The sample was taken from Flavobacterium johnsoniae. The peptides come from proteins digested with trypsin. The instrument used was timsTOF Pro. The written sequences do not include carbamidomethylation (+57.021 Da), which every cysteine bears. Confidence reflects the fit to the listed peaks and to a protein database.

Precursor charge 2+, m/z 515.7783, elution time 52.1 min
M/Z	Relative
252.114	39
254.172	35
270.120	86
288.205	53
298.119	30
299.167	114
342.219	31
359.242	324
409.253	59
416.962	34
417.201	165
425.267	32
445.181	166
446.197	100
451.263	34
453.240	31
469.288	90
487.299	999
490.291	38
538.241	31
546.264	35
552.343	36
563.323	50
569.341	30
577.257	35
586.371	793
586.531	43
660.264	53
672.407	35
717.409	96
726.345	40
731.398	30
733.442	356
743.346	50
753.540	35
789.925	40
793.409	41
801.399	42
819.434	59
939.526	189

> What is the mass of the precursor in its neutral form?
1029.542 Da, from (m/z − 1.00728) × 2.

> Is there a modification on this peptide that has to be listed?
Yes (cyclisation to pyroglutamate on the N-terminus).

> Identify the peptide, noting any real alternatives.
(pyro)-QWFVQAIR, 99%

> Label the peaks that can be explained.
a(2) 270.120 | y(2) 288.205 | b(2) 298.119 | y(3)-NH3 342.219 | y(3) 359.242 | b(3) 445.181 | y(4)-H2O 469.288 | y(4) 487.299 | y(5)-NH3 569.341 | y(5) 586.371 | y(6) 733.442 | b(6) 743.346

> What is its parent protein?
Aminopeptidase N (SAMN05444388_101383, A0A1M5GEV9), residues 544 to 551.

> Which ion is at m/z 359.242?
m/z 359.242 is y(3): the last 3 residues (AIR), charge 1+.

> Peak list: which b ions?
b2, b3 and b6.

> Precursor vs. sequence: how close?
The expected m/z is 515.7771, making the error +2.4 ppm.